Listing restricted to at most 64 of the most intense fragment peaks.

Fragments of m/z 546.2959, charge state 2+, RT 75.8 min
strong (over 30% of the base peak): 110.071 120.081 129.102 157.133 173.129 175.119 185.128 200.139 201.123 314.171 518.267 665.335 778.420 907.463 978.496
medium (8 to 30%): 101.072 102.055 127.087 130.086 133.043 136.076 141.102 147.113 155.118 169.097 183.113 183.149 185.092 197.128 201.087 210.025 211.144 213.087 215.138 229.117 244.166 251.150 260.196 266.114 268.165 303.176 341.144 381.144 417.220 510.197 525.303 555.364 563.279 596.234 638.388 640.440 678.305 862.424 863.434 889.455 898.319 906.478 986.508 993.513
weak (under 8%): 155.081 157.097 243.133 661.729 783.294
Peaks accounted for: 175.119 y1 +R, 303.176 y2 +Q, 417.220 y3 +N, 518.267 y4 +T, 665.335 y5 +F, 778.420 y6 +L, 907.463 y7 +E, 978.496 y8 +A, 185.128 b2 +LA, 314.171 b3 +E, 889.455 y7-H2O, 157.133 a2, 201.087 int AE, 215.138 int EL-CO, 243.133 int EL, 101.072 Imm-Q, 102.055 Imm-E, 120.081 Imm-F
Suggested sequence: LAELFTNQR, probability 0.99
Modifications: none
Share of listed intensity explained: 47%
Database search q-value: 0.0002
Protein's organism: Mus musculus
Measured neutral mass: 1090.577 Da
Stretches of unproven order: none

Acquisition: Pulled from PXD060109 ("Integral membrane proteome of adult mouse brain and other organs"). Taxonomy: Mus musculus. The protein sample was treated with trypsin for digestion.